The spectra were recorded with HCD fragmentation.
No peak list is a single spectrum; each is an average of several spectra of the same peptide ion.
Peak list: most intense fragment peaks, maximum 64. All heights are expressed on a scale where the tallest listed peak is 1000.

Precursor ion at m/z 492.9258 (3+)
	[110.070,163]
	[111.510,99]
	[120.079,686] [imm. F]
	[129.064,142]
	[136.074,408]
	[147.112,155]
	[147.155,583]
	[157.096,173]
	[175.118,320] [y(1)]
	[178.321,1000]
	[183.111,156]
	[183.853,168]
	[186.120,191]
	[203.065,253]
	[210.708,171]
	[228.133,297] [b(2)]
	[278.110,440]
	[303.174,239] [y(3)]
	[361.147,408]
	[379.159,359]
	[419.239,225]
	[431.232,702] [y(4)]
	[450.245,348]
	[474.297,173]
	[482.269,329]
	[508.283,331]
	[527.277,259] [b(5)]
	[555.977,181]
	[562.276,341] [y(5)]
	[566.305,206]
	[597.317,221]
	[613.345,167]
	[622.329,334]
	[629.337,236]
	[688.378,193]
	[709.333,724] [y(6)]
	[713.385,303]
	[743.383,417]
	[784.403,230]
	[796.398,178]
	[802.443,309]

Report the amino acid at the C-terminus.
Arginine, symbol R.

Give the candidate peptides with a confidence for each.
  LNELGLQFMQGAR (prob. 99%)

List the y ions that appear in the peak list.
y1, y3, y4, y5 and y6.

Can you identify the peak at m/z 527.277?
m/z 527.277 = b(5); the first 5 residues (LNELG), charge 1+.

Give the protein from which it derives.
Mannosyl-3-phosphoglycerate phosphatase (yedP, P76329), residues 165 to 177.

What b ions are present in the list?
b2 and b5.